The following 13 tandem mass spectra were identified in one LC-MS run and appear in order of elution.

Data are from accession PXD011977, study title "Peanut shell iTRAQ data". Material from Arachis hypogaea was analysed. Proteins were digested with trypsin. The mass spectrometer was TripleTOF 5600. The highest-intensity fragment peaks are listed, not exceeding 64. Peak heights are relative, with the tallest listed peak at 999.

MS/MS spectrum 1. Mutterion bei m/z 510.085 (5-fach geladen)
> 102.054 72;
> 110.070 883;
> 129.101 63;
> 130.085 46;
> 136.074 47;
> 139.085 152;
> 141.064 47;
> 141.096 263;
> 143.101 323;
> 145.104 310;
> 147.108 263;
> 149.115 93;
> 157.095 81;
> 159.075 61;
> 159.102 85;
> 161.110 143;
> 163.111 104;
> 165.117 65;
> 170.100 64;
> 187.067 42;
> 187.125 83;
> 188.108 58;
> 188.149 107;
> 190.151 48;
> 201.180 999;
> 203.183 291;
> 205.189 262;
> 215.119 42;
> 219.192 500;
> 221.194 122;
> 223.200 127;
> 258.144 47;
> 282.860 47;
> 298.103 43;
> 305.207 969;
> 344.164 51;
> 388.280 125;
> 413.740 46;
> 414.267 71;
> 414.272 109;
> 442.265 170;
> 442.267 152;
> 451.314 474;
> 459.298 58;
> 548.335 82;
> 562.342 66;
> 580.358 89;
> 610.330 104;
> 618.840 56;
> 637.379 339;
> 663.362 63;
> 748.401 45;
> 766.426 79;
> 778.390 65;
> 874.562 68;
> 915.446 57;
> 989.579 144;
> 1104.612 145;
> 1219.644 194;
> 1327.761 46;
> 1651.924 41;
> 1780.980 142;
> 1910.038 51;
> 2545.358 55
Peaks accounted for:
mz,ion
451.314,y1
580.358,y2
637.379,y3
766.426,y4
1327.761,y6
442.267,b1
874.562,b2
989.579,b3
1104.612,b4
1219.644,b5
610.330,b5^2
1651.924,b6
1780.980,b7
1910.038,b8
562.342,y2-H2O
748.401,y4-H2O
414.272,a1
102.054,imm E
110.070,imm H
Sequences that fit: {"(itraq8)-HK(itraq8)DDDK(itraq8)EEGEK(itraq8)": "99%"}
Calculated monoisotopic mass: 2545.4059 Da | Intensity explained: 32%

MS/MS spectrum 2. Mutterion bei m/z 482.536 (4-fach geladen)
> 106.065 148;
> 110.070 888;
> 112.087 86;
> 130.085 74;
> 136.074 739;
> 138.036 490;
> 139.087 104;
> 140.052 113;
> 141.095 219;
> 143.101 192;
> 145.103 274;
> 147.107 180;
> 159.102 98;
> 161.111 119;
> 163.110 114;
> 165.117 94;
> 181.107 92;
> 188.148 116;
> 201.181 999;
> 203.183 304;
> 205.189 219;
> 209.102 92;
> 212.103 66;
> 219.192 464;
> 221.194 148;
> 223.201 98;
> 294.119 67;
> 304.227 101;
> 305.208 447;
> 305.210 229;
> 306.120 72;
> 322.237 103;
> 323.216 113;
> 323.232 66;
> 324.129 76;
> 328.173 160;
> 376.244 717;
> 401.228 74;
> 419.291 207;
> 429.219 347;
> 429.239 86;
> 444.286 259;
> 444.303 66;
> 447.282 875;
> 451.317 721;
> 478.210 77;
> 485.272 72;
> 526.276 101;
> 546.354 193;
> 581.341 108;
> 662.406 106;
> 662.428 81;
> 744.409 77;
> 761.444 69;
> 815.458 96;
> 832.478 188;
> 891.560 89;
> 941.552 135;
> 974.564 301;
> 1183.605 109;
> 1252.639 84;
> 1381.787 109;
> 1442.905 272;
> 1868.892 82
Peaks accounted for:
mz,ion
451.317,y1
662.406,y3
1381.787,y10
376.244,b1
447.282,b2
546.354,b3
974.564,b7
419.291,a2
328.173,internal GNR
429.219,internal TGNR
112.087,imm R-NH3
305.210,intact tag
Sequences that fit: {"(itraq8)-AAVTGNRPPPPNK(itraq8)": "99%"}
Calculated monoisotopic mass: 1926.1261 Da | Intensity explained: 30%

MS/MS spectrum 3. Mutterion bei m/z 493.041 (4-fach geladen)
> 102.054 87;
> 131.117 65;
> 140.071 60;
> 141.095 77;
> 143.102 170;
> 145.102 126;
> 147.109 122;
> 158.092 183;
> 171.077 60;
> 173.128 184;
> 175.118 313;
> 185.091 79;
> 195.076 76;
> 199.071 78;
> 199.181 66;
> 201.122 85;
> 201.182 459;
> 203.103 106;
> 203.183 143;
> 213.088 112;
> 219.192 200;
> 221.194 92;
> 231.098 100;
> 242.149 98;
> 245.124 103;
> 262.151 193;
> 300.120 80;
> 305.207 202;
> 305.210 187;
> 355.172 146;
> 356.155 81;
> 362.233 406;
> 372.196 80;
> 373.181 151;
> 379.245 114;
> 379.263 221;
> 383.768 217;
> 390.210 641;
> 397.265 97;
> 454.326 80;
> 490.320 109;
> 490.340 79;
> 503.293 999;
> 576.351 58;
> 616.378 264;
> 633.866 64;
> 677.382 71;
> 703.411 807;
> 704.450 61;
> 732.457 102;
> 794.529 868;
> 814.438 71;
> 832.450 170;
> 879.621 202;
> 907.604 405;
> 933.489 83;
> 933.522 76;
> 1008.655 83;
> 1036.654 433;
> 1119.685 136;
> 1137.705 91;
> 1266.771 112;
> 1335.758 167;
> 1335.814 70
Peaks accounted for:
mz,ion
175.118,y1
262.151,y2
390.210,y3
503.293,y4
616.378,y5
703.411,y6
832.450,y7
933.489,y8
362.233,b1
794.529,b2
907.604,b3
1036.654,b4
1137.705,b5
1266.771,b6
158.092,y1-NH3
245.124,y2-NH3
372.196,y3-H2O
373.181,y3-NH3
814.438,y7-H2O
1119.685,b5-H2O
1335.758,b7-H2O
879.621,a3
173.128,internal SL-CO
201.122,internal SL
203.103,internal ET-CO
213.088,internal ET-H2O
231.098,internal ET
242.149,internal LQ
102.054,imm E
305.210,intact tag
Sequences that fit: {"(itraq8)-GK(itraq8)LETESLLQSR": "99%"}
Calculated monoisotopic mass: 1968.1465 Da | Intensity explained: 67%

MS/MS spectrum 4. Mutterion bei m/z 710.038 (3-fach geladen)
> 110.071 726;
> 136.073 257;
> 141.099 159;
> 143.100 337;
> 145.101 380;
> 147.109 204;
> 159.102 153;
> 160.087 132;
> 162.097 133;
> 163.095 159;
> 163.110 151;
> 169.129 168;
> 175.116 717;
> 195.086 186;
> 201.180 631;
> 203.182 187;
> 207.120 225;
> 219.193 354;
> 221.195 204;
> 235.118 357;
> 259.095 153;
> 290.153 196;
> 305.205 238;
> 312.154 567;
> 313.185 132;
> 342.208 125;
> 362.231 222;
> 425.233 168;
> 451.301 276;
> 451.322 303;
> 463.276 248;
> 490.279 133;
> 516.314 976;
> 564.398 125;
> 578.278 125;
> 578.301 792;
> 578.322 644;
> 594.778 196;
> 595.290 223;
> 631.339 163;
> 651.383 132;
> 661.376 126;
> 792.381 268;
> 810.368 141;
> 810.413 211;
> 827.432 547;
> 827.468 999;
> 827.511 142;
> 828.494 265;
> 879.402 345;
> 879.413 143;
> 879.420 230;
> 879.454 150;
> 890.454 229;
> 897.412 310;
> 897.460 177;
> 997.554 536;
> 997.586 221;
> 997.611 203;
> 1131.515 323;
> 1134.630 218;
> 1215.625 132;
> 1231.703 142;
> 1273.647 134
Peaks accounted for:
mz,ion
175.116,y1
516.314,y4
631.339,y5
827.468,y7
997.554,y9
1134.630,y10
1231.703,y11
362.231,b1
463.276,b2
578.301,b3
810.413,b5
897.412,b6
1131.515,b8
594.778,b9^2
490.279,y9-H2O^2
792.381,b5-H2O
879.420,b6-H2O
312.154,internal PVD
425.233,internal IPVD
110.071,imm H
Sequences that fit: {"(itraq8)-GTDMTSPHGIPVDLLDR": "99%"}
Calculated monoisotopic mass: 2127.0937 Da | Intensity explained: 45%

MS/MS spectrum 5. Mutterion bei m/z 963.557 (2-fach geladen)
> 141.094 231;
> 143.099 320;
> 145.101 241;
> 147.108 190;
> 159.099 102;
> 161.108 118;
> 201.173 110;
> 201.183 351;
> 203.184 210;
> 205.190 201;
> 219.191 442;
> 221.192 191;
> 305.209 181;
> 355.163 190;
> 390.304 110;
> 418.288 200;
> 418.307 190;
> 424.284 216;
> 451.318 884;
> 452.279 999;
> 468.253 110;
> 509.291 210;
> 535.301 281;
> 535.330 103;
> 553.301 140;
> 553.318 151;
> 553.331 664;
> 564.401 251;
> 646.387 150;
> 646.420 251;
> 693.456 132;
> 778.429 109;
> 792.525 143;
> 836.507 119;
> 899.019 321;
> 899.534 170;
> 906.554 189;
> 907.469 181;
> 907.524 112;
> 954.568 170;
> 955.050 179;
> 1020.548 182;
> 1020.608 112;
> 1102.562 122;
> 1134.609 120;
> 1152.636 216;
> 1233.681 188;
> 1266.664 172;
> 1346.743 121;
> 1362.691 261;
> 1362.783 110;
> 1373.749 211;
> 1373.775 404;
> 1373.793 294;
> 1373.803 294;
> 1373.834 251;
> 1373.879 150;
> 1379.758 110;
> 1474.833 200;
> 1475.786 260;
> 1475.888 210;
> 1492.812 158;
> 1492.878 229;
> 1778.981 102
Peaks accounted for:
mz,ion
451.318,y1
564.401,y2
693.456,y3
792.525,y4
906.554,y5
1373.793,y9
1474.833,y10
452.279,b1
553.331,b2
778.429,b4
907.469,b5
1020.548,b6
1134.609,b7
1233.681,b8
1475.786,b10
424.284,a1
954.568,p-H2O^2
955.050,p-NH3^2
355.163,internal PQE
Sequences that fit: {"(itraq8)-FTPQELNVEIK(itraq8)": "99%"}
Calculated monoisotopic mass: 1925.1083 Da | Intensity explained: 39%

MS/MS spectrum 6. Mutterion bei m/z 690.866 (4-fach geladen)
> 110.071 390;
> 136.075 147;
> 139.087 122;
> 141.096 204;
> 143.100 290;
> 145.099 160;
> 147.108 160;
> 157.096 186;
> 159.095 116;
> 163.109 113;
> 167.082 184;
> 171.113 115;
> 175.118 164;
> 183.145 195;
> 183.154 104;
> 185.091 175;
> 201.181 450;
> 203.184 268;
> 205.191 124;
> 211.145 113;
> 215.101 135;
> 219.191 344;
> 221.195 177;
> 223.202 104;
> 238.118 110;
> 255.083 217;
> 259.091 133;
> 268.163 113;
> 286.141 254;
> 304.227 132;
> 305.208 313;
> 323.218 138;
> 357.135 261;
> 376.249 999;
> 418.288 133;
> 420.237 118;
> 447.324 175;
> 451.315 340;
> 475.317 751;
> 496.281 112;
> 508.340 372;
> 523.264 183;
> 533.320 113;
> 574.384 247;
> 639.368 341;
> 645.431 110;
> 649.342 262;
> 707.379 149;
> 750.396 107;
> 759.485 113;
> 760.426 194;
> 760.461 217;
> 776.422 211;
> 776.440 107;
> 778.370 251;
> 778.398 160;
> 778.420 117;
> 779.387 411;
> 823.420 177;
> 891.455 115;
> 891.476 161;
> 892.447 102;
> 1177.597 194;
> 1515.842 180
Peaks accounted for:
mz,ion
451.315,y1
508.340,y2
639.368,y3
776.440,y4
1515.842,y11
376.249,b1
475.317,b2
574.384,b3
760.461,b5
447.324,a2
268.163,internal PIG
286.141,internal VDA
110.071,imm H
Sequences that fit: {"(itraq8)-AVVDAPSGDEPIGLDMLHMGK(itraq8)": "90%"}
Calculated monoisotopic mass: 2759.4447 Da | Intensity explained: 33%

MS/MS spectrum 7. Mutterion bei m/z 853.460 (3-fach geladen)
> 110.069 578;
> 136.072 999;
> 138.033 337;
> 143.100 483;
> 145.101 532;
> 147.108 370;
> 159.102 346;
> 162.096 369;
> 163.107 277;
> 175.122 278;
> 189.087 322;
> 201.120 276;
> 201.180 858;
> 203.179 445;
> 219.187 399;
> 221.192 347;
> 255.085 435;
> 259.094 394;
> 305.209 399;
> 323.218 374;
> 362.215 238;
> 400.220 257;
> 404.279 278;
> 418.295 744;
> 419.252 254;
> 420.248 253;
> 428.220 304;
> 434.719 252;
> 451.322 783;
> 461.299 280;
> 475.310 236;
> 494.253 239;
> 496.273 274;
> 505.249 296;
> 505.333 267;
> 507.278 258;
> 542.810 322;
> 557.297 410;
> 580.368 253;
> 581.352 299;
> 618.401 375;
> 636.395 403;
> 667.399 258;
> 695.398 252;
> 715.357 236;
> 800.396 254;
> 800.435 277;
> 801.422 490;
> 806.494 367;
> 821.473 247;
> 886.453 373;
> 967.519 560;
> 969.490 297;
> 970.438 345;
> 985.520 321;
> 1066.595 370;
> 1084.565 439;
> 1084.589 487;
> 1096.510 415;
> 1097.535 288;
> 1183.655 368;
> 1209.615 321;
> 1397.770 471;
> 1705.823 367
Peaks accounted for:
mz,ion
557.297,b2
400.220,b4^2
886.453,b5
985.520,b6
1084.589,b7
1183.655,b8
201.120,y2-H2O
434.719,b5-H2O^2
967.519,b6-H2O
110.069,imm H
305.209,intact tag
Sequences that fit: {"(itraq8)-DHIESVVVVDYVVPPTQSASL": "90%"}
Calculated monoisotopic mass: 2557.3582 Da | Intensity explained: 18%

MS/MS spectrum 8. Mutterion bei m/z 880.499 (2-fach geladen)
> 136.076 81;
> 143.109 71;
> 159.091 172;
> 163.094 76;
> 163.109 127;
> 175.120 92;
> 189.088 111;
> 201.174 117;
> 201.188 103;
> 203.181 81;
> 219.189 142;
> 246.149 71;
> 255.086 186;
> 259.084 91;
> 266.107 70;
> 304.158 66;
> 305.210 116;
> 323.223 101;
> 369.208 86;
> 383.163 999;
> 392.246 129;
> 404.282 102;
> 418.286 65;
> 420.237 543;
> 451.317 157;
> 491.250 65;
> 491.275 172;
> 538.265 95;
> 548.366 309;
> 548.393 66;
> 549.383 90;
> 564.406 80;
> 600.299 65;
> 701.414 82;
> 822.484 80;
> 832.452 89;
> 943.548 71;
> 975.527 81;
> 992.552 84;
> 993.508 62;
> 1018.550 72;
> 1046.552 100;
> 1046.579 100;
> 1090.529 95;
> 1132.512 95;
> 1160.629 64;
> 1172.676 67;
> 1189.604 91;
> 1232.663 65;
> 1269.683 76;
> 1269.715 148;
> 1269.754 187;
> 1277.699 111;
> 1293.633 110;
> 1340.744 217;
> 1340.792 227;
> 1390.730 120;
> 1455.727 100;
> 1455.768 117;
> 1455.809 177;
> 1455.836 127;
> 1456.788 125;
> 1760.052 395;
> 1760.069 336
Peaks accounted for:
mz,ion
175.120,y1
1172.676,y10
1269.715,y11
1340.744,y12
420.237,b1
491.275,b2
701.414,b4
832.452,b5
1090.529,b7
1189.604,b8
392.246,a1
305.210,intact tag
Sequences that fit: {"(itraq8)-DAPLMEEVLLVAR": "99%"}
Calculated monoisotopic mass: 1758.9857 Da | Intensity explained: 21%

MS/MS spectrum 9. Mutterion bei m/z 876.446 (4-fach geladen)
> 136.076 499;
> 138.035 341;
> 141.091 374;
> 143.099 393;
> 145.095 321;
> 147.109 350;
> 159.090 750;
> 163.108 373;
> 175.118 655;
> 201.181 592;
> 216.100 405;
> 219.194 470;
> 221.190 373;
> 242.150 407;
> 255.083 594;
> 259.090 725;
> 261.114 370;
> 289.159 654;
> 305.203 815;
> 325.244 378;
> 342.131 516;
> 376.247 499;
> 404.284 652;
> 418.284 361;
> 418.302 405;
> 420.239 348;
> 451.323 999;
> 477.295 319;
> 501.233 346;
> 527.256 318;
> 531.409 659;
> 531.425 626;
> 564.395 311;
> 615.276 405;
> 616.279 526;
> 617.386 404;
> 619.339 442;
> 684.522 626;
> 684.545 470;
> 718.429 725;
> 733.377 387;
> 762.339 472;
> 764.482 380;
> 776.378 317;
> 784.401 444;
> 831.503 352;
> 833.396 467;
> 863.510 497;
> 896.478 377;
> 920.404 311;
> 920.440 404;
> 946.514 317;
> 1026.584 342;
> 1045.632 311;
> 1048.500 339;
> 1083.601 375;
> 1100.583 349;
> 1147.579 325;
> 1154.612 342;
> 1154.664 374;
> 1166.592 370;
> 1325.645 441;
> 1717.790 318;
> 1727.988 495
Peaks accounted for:
mz,ion
175.118,y1
289.159,y3
501.233,y5
615.276,y7
762.339,y8
833.396,y9
920.404,y10
376.247,b1
617.386,b3
863.510,b5
1026.584,b6
1083.601,b7
1154.664,b8
136.076,imm Y
Sequences that fit: {"(itraq8)-AQIFVYGALIQGTAPDEPYMISAFGGPDGGR": "90%"}
Calculated monoisotopic mass: 3501.7545 Da | Intensity explained: 22%

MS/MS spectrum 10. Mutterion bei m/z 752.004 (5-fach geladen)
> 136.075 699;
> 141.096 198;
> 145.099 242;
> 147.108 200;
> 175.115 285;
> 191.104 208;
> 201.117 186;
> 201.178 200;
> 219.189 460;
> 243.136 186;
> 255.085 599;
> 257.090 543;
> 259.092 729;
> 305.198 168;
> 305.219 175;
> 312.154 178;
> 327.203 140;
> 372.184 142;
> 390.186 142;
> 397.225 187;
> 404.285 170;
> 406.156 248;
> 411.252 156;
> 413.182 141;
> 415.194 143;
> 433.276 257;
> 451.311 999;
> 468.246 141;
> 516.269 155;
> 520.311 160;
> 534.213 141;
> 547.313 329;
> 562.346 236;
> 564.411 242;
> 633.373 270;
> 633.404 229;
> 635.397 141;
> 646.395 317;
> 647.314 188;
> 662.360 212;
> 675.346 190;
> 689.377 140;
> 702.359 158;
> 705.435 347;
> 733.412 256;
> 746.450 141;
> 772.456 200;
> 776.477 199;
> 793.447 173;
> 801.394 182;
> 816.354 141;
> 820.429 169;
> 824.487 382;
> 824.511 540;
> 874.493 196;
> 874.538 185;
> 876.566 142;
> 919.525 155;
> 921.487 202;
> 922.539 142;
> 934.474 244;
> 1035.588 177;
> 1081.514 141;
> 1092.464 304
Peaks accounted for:
mz,ion
451.311,y1
824.511,y4
772.456,y11^2
433.276,b1
547.313,b2
646.395,b3
793.447,b4
1035.588,b6
136.075,imm Y
Sequences that fit: {"(itraq8)-QNVFEIGQEYINMAASLEGLSPHVPLYK(itraq8)": "90%"}
Calculated monoisotopic mass: 3754.9854 Da | Intensity explained: 23%

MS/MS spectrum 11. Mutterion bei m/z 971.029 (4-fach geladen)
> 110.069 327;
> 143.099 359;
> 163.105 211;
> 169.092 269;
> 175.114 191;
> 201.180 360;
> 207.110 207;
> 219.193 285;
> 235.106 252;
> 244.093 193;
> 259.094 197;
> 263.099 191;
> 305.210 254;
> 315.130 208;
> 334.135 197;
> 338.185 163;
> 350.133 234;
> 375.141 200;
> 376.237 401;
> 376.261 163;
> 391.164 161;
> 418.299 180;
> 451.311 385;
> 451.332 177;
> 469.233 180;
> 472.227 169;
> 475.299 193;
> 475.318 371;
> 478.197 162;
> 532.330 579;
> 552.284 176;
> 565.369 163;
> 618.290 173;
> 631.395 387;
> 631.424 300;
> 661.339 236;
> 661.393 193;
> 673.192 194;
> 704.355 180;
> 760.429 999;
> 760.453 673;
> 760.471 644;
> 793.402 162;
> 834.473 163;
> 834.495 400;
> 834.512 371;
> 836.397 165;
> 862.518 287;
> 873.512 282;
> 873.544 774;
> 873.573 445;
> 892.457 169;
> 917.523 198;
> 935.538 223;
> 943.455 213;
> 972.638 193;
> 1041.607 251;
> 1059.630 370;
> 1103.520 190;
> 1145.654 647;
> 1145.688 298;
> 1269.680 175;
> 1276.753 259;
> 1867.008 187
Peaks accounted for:
mz,ion
451.311,y1
565.369,y2
834.495,y5
935.538,y6
1145.688,y8
892.457,y22^3
475.318,b2
532.330,b3
760.453,b5
873.544,b6
1059.630,b8
917.523,y6-H2O
1041.607,b8-H2O
315.130,internal DQA
350.133,internal SFD
110.069,imm H
305.210,intact tag
Sequences that fit: {"(itraq8)-AVGVELVSFDQAISTADFISLHMPLTPATNK(itraq8)": "90%"}
Calculated monoisotopic mass: 3880.0906 Da | Intensity explained: 32% | Protein: D-3-phosphoglycerate dehydrogenase (Ahy_B04g068939, A0A444ZB77) | Protein positions: 266-296

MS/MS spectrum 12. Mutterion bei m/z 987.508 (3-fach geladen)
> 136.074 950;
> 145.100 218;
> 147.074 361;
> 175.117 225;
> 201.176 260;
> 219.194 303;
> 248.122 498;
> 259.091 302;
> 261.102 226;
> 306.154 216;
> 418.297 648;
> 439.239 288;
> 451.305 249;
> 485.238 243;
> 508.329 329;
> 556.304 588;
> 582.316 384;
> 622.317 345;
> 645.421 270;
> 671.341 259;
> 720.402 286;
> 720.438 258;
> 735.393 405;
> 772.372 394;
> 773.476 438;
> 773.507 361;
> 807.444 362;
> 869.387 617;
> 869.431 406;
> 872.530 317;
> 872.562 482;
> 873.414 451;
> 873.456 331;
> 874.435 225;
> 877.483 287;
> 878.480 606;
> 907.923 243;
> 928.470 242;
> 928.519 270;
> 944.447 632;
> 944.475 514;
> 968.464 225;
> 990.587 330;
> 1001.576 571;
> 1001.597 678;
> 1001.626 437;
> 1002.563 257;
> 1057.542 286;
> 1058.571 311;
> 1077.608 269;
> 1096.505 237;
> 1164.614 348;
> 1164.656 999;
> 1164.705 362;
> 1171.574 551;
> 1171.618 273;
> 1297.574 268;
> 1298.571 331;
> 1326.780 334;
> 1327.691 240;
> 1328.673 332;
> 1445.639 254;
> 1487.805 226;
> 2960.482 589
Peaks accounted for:
mz,ion
175.117,y1
306.154,y2
556.304,y4
671.341,y5
772.372,y6
873.414,y7
944.475,y8
1057.542,y9
1171.574,y10
418.297,b1
645.421,b3
773.476,b4
872.562,b5
1001.597,b6
1164.656,b7
136.074,imm Y
Sequences that fit: {"(itraq8)-ILNQVEYYFSDLNLATTDHLMR": "99%"}
Calculated monoisotopic mass: 2959.5056 Da | Intensity explained: 33% | Protein: HTH La-type RNA-binding domain-containing protein (Ahy_B06g081673, A0A444YLL4) | Protein positions: 150-171

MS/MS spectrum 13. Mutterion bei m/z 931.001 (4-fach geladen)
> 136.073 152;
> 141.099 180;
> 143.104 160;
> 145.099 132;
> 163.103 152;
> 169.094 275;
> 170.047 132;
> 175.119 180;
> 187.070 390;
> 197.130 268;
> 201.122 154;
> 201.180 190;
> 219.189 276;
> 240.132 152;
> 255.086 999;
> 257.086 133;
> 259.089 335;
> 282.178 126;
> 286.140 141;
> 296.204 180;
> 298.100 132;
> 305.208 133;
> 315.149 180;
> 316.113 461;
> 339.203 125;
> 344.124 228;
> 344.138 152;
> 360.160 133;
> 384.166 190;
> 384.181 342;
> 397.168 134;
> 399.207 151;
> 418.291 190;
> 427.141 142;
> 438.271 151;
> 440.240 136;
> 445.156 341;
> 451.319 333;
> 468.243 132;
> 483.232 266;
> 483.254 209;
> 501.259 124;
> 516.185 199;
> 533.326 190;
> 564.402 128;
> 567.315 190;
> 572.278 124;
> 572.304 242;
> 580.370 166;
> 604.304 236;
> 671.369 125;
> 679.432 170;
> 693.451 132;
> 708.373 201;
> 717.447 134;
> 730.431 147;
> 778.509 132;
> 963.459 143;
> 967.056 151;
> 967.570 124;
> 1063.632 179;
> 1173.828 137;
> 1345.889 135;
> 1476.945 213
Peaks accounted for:
mz,ion
451.319,y1
1345.889,y9
1476.945,y10
967.056,y14^2
187.070,b2
316.113,b3
445.156,b4
516.185,b5
298.100,b3-H2O
427.141,b4-H2O
Sequences that fit: {"(ac)-SGEEAPVVAAEPAAPAIGEPMDIMTALQLVLRK(itraq8)": "90%"}
Calculated monoisotopic mass: 3719.9785 Da | Intensity explained: 20% | Protein: 40S ribosomal protein S12 (Ahy_B09g094638, A0A444XBV0) | Protein positions: 2-34